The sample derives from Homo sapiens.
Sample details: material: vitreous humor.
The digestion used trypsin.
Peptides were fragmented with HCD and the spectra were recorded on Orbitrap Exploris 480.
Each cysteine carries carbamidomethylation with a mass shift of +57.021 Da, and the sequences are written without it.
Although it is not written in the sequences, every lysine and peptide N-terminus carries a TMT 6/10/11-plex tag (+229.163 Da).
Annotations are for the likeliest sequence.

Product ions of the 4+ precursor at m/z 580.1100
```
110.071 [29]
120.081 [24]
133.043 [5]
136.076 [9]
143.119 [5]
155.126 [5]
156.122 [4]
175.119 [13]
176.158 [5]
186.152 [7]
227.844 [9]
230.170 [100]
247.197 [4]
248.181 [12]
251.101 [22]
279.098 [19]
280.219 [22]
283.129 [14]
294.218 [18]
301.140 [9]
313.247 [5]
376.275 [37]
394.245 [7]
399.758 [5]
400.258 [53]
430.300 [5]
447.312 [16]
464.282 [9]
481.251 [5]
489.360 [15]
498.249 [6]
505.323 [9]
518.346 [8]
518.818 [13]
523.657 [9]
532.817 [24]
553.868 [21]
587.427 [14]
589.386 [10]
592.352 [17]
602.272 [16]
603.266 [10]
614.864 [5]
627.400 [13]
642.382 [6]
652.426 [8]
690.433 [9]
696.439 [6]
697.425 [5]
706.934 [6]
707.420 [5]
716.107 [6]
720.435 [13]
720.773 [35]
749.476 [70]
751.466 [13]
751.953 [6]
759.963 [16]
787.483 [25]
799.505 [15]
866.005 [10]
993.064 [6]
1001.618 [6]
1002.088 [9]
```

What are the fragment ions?
376.28 = y1, 489.36 = y2, 652.43 = y3, 749.48 = y4, 553.87 = y5++, 627.40 = y6++, 759.96 = y8++, 866.01 = y10++, 587.43 = b1, 294.22 = b1++, 799.51 = b3, 400.26 = b3++, 464.28 = b4++, 532.82 = b5++, 523.66 = b7+++, 110.07 = immonium H, 120.08 = immonium F, 136.08 = immonium Y, 230.17 = tag ion

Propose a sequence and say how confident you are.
{"KPDQHFKPYLK": "99%"}

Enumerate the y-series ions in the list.
y1, y2, y3, y4, y5, y6, y8 and y10.

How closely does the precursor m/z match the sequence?
Compared with the calculated m/z (580.1105), the error amounts to -0.9 ppm.

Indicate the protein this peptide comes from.
Autotaxin (ENPP2, Q13822), residues 416 to 426.